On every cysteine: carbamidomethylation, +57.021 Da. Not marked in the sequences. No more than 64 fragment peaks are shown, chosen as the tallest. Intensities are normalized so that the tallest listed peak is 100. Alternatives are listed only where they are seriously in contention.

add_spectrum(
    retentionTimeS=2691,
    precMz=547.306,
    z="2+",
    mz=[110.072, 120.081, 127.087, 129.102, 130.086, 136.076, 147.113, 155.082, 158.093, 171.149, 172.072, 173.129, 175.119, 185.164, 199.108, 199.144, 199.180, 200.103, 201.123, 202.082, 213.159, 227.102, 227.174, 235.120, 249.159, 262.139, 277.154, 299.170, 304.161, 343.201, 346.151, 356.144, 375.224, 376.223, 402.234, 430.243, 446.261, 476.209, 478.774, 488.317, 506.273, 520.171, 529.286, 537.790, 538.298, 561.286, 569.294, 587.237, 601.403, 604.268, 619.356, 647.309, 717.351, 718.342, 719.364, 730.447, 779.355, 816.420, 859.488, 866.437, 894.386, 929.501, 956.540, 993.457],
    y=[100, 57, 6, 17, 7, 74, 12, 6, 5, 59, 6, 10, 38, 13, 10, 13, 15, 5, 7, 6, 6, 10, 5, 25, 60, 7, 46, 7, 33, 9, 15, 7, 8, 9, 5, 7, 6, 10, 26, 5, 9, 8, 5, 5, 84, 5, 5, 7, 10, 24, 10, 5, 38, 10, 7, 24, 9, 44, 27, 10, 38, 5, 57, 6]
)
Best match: HPEELSLLR
Posterior probability: 99%
Modifications: none
Chemical formula: C48H80N14O15
Share of listed intensity explained: 35%
Backbone bonds with an ion: 6 of 8
Protein: Fermitin family homolog 3 (FERMT3, Q86UX7)
Species: Homo sapiens
Order not shown by the fragments: S6-L8
Ion assignments: y1 = 175.119 | y4 = 488.317 | y5 = 601.403 | y6 = 730.447 | y7 = 859.488 | y7^2 = 430.243 | y8 = 956.540 | y8^2 = 478.774 | b2 = 235.120 | y1-NH3 = 158.093 | b3-H2O = 346.151 | p-H2O^2 = 538.298 | internal PEE = 356.144 | Imm-H = 110.072

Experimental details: Derived from Homo sapiens. Sample details: material: tumor tissue; clinical group: papillary craniopharyngioma. Protein digestion was performed with trypsin. MS2 spectra: HCD, acquired on Q Exactive Plus.